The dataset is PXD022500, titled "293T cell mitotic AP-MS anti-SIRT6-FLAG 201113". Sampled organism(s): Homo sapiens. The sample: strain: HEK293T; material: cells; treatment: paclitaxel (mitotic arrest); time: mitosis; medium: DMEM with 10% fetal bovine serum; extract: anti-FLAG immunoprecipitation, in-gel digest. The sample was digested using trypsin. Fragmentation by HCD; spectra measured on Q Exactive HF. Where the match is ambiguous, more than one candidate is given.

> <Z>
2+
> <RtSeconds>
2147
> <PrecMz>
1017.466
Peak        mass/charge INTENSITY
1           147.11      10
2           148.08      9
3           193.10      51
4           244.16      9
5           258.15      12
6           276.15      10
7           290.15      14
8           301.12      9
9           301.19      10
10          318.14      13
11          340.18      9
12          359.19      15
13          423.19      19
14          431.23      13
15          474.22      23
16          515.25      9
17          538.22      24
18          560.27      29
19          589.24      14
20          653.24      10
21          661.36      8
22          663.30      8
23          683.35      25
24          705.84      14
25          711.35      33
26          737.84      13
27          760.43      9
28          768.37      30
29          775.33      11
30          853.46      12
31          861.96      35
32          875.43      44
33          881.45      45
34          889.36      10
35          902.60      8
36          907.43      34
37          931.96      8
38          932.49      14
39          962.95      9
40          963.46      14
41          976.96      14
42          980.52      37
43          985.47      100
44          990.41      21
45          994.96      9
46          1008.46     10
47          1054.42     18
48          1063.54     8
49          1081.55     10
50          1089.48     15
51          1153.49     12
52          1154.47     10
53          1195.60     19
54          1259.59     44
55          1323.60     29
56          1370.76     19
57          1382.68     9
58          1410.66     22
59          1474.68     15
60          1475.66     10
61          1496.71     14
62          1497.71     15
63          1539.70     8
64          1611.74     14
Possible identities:
1) (cam)-YPIEHGIITNWDDM(ox)EK (prob. 85%)
Modified residues: carbamidomethylation on the N-terminus and oxidation on M14; Calculated monoisotopic mass: 2032.9200 Da; Order taken from the database: H5-I8
Annotation:
147.11  y1
193.10  a1
258.15  y2-H2O
276.15  y2
290.15  a2
318.14  b2
340.18  internal PIE
359.19  y3-CH4SO
423.19  y3
431.23  b3
474.22  y4-CH4SO
538.22  y4
560.27  b4
589.24  y5-CH4SO
653.24  y5
705.84  y12-CH4SO 2+
737.84  y12 2+
875.43  y15-CH4SO 2+
889.36  y7-CH4SO
907.43  y15 2+
980.52  b8
985.47  parent-CH4SO 2+
990.41  y8-CH4SO
1008.46  parent-H2O 2+
1054.42  y8
1063.54  b9-H2O
1081.55  b9
1195.60  b10
1410.66  y12-CH4SO
1474.68  y12
1496.71  b12
1497.71  b12 isotope
1539.70  y13-CH4SO
1611.74  b13